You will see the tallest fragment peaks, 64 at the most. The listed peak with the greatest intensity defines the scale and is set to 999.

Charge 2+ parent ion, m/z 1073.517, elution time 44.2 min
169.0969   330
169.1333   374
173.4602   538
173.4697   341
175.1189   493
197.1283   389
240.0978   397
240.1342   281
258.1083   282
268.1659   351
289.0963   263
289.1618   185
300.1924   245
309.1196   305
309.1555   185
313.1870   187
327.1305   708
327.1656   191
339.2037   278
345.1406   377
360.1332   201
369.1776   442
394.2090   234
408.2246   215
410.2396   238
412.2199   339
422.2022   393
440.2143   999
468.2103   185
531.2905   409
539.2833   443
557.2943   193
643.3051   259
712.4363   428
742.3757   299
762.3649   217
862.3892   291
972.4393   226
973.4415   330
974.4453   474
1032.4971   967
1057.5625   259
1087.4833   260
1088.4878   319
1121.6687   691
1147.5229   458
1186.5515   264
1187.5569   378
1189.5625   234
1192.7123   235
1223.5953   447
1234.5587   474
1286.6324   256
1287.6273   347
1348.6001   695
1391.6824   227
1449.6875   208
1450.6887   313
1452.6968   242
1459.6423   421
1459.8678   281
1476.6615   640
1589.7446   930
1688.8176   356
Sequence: EQSIVIQNSN(deam)GLSEDEINR (0.99)
Matched intensity: 43%
Backbone bonds with an ion: 13 of 18
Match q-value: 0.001
Measured neutral mass: 2145.019 Da
Residues whose order the peaks leave open: E1-Q2, G11-L12, S13-D15, E16-I17
Peaks accounted for:
169.0969   330 "n/a"
169.1333   374 "n/a"
173.4602   538 "n/a"
173.4697   341 "n/a"
175.1189   493 "y1"
197.1283   389 "n/a"
240.0978   397 "b2-18"
240.1342   281 "n/a"
258.1083   282 "b2"
268.1659   351 "n/a"
289.0963   263 "n/a"
289.1618   185 "y2"
300.1924   245 "SIV internal"
309.1196   305 "n/a"
309.1555   185 "n/a"
313.1870   187 "n/a"
327.1305   708 "b3-18"
327.1656   191 "n/a"
339.2037   278 "n/a"
345.1406   377 "b3"
360.1332   201 "n/a"
369.1776   442 "n/a"
394.2090   234 "n/a"
408.2246   215 "n/a"
410.2396   238 "n/a"
412.2199   339 "n/a"
422.2022   393 "n/a"
440.2143   999 "b4-18"
468.2103   185 "n/a"
531.2905   409 "y4"
539.2833   443 "b5-18"
557.2943   193 "b5"
643.3051   259 "n/a"
712.4363   428 "n/a"
742.3757   299 "n/a"
762.3649   217 "n/a"
862.3892   291 "y7"
972.4393   226 "n/a"
973.4415   330 "n/a"
974.4453   474 "n/a"
1032.4971   967 "y9"
1057.5625   259 "n/a"
1087.4833   260 "n/a"
1088.4878   319 "n/a"
1121.6687   691 "n/a"
1147.5229   458 "y10"
1186.5515   264 "n/a"
1187.5569   378 "n/a"
1189.5625   234 "n/a"
1192.7123   235 "n/a"
1223.5953   447 "n/a"
1234.5587   474 "y11"
1286.6324   256 "n/a"
1287.6273   347 "n/a"
1348.6001   695 "y12"
1391.6824   227 "n/a"
1449.6875   208 "n/a"
1450.6887   313 "n/a"
1452.6968   242 "n/a"
1459.6423   421 "y13-17"
1459.8678   281 "n/a"
1476.6615   640 "y13"
1589.7446   930 "y14"
1688.8176   356 "y15"

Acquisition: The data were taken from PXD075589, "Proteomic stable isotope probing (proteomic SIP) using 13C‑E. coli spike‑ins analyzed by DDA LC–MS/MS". Benchmarking of proteomic stable isotope probing: peptides from E. coli grown with defined 13C enrichment (2%, 5%, 50%) were spiked into mouse fecal microbiome peptides at 10:1 or 100:1 ratios, in triplicate. The aim was to assess detection and atom% quantification of labeled peptides in a complex community background. Sample conditions: organism: mouse gut microbiome with Escherichia coli spike-in; material: feces peptides spiked with E. coli peptides; treatment: 13C-labeled E. coli peptide spike-in; dose: 2 atom% 13C. For digestion, trypsin was used. Spectra were acquired by HCD fragmentation; the instrument was Orbitrap Fusion.